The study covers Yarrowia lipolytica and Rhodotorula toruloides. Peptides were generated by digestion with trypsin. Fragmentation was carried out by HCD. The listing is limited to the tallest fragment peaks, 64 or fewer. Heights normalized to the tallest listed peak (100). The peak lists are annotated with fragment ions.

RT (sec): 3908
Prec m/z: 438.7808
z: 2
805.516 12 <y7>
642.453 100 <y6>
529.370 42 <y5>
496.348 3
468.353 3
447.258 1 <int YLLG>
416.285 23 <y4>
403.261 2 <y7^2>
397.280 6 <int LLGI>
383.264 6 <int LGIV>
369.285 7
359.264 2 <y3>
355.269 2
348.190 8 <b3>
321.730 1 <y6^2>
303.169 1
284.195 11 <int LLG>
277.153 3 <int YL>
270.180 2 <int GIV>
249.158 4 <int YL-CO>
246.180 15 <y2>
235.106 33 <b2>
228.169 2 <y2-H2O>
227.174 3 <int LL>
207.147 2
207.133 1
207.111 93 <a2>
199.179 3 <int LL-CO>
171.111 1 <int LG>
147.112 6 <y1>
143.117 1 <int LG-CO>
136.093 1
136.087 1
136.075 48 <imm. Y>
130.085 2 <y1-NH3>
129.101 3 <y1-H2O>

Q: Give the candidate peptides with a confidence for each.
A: AYLLGIVK (0.99)